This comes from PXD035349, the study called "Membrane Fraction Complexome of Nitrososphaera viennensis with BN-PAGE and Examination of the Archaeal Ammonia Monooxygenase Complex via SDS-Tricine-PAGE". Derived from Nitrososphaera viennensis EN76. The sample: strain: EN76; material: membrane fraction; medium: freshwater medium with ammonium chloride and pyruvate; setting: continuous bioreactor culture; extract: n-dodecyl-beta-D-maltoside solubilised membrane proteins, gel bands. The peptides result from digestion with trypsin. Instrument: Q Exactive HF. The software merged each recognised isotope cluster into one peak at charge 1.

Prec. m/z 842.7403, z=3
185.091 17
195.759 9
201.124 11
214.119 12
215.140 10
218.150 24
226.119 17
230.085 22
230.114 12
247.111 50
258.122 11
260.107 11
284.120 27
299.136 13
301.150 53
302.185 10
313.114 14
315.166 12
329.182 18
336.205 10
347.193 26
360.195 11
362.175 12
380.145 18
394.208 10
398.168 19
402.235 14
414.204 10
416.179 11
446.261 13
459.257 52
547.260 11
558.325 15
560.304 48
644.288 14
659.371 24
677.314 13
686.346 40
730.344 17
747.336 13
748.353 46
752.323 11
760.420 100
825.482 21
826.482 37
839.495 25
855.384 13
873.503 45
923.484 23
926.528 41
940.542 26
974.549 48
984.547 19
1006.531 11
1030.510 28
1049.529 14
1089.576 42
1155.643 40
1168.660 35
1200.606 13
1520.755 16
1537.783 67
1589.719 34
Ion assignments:
- 218.150: y2 +AK
- 347.193: y3 +E
- 446.261: y4 +V
- 560.304: y5 +N
- 659.371: y6 +V
- 760.420: y7 +T
- 873.503: y8 +I
- 974.549: y9 +T
- 1089.576: y10 +D
- 247.111: b2 +VM[+15.9949]
- 360.195: b3 +I
- 677.314: b6 +TDT
- 748.353: b7 +A
- 201.124: y2-NH3
- 329.182: y3-H2O
- 1200.606: y11-NH3
- 730.344: b7-H2O
- 1589.719: b16-CH4SO
- 315.166: internal-TVN
- 362.175: internal-M[+15.9949]IT
Sequence: VM[+15.9949]ITDTAMQGGSTQDTITVNVEAK
Confidence: very high, 99%
Also possible: nothing close
Modified residues: oxidation on M2; Calculated monoisotopic mass: 2525.1989 Da; Error: +0.1 ppm; Bond coverage: 13 of 23; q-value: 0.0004; Protein match: Uncharacterized protein (NVIE_016740, A0A060HS03); Protein positions: 64-87; Species: Nitrososphaera viennensis; Observed mass: 2525.199 Da